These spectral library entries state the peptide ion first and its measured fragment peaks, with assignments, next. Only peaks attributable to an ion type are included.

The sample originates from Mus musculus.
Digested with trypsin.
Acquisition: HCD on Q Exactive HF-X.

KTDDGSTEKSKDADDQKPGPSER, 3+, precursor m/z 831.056
> [642.322,100] = y6
> [825.388,40] = parent-NH3(3+)
> [925.427,33] = b17(2+)
> [460.205,20] = b4
> [1016.485,19] = y19(2+)
> [1182.045,14] = y22(2+)
> [797.347,13] = b15(2+)
> [1593.684,11] = b15
> [600.287,10] = y11(2+)
> [1131.517,10] = y21(2+)
> [175.120,9] = y1
> [1013.502,9] = y9
> [788.354,9] = b15-H2O(2+)
> [770.421,9] = y7
> [449.741,8] = y8(2+)
> [1073.998,8] = y20(2+)
> [345.179,7] = b3
> [916.914,7] = b17-NH3(2+)
> [441.231,7] = y8-NH3(2+)
> [1292.590,6] = b12
> [507.257,6] = y9(2+)
> [739.838,6] = b14(2+)
> [916.421,6] = b17-H2O(2+)
> [545.270,5] = y5
> [962.438,5] = b9
> [1478.672,5] = b14
> [1314.601,5] = y12
> [657.800,4] = y12(2+)
> [589.292,4] = b11(2+)
> [230.152,3] = b2
> [385.715,3] = y7(2+)
> [257.163,2] = internal QK
> [1529.735,2] = y14
> [321.668,1] = y6(2+)
> [1576.662,1] = b15-NH3
> [1274.609,1] = b12-H2O
> [1460.642,1] = b14-H2O
> [564.769,1] = y10(2+)
> [1721.766,1] = b16
Confidence: 99%